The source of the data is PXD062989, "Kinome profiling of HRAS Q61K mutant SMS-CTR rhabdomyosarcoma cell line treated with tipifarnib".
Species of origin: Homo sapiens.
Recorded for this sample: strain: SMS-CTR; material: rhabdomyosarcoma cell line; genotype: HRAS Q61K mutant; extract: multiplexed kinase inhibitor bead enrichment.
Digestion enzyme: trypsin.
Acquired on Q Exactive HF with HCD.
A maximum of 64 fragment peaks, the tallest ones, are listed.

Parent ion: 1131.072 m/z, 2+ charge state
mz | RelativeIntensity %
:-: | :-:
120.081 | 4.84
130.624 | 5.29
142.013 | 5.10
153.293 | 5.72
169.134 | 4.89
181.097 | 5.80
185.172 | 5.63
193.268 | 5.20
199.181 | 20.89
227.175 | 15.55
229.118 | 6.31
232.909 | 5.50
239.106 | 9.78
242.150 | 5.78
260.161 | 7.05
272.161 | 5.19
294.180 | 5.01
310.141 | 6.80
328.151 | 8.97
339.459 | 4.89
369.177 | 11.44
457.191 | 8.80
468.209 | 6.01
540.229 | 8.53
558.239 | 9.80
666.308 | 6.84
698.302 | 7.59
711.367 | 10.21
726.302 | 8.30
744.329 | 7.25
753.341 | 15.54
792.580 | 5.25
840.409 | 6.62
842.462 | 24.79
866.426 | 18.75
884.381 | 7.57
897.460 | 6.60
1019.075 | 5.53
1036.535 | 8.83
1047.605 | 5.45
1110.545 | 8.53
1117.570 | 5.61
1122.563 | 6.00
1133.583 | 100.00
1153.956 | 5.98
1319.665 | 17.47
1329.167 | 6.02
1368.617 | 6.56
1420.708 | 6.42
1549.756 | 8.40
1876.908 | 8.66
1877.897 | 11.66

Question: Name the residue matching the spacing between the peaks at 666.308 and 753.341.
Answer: Subtraction gives 87.033, which matches the residue mass of serine (S) (87.032).

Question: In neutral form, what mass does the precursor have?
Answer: Neutral mass = 2 × (m/z − 1.00728) = 2260.129 Da.

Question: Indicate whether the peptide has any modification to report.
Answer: No.

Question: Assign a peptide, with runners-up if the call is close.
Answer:
1. ILGTPTEETWPGILSNEEFK (99%)

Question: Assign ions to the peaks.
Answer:
* 120.081 = immonium F
* 199.181 = a(2)
* 227.175 = b(2)
* 272.161 = internal-LGT
* 294.180 = y(2)
* 310.141 = internal-PTE-H2O
* 328.151 = internal-PTE
* 457.191 = internal-PTEE
* 558.239 = internal-PTEET
* 666.308 = y(5)
* 753.341 = y(6)
* 866.426 = y(7)
* 1036.535 = y(9)
* 1110.545 = b(10)-H2O
* 1122.563 = p-NH3++
* 1133.583 = y(10)
* 1319.665 = y(11)
* 1420.708 = y(12)
* 1549.756 = y(13)
* 1876.908 = y(16)
* 1877.897 = y(16) iso1

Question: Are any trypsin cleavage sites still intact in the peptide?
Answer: Missed sites: 0.

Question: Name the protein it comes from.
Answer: Cyclin-dependent kinase 16 (CDK16, Q00536), residues 377 to 396.

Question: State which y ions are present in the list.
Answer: y2, y5, y6, y7, y9, y10, y11, y12, y13 and y16.

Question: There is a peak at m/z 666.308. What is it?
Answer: The ion observed at m/z 666.308 is y(5). It represents the last 5 residues (NEEFK), charge 1+.